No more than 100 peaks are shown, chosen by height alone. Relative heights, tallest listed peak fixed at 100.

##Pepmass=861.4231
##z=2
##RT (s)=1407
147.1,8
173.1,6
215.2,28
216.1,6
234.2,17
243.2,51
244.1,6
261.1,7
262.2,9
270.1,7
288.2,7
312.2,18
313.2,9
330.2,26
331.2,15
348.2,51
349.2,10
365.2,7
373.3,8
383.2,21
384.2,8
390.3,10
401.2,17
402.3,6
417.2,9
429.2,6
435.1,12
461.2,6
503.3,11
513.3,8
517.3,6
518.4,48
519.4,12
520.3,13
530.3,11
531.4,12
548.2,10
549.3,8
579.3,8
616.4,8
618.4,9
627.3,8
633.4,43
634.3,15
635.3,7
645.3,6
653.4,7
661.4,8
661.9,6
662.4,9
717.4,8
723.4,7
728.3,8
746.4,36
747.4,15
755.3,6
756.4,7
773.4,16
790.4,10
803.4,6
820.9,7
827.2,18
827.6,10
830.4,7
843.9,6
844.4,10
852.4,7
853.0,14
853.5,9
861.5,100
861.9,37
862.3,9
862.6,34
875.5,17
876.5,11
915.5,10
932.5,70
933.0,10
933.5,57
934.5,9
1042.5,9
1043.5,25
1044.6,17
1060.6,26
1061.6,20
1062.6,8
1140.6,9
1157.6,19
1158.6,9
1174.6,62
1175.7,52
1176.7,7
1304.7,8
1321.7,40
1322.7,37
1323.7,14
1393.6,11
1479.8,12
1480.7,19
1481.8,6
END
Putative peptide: LESAFNQGEIDGINSK (prob. 0.99)
Molecular formula: C73H116N20O28
Monoisotopic mass: 1720.8268 Da
Mass error: +2.8 ppm
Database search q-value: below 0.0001
Organism: Nitrosopumilus maritimus
Observed mass: 1720.832 Da
Peak labels:
147.1,y1
215.2,a2
234.2,y2
243.2,b2
312.2,b3-18
330.2,b3
348.2,y3
373.3,a4
383.2,b4-18
401.2,b4
402.3,b4 13C
461.2,y4
518.4,y5
519.4,y5 13C
520.3,a5
530.3,b5-18
548.2,b5
616.4,y6-17
633.4,y6
645.3,b6-17
661.4,y12^2
662.4,b6
746.4,y7
747.4,y7 13C
773.4,b7-17
790.4,b7
830.4,b8-17
852.4,precursor-18^2
875.5,y8
876.5,y8 13C
915.5,y9-17
932.5,y9
1042.5,y10-18
1043.5,y10-17
1044.6,y10-17 13C
1060.6,y10
1061.6,y10 13C
1157.6,y11-17
1158.6,y11-17 13C
1174.6,y11
1175.7,y11 13C
1304.7,y12-17
1321.7,y12
1322.7,y12 13C
1479.8,y14

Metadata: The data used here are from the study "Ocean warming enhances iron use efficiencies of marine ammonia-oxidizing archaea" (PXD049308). The sample comes from Nitrosopumilus maritimus SCM1. Sample conditions: strain: SCM1; material: whole cells; medium: trace metal clean medium with 1 mM ammonia. The digestion used trypsin. MS/MS acquired on Orbitrap Fusion. Fragment masses are of low resolution, good to about 0.5 m/z.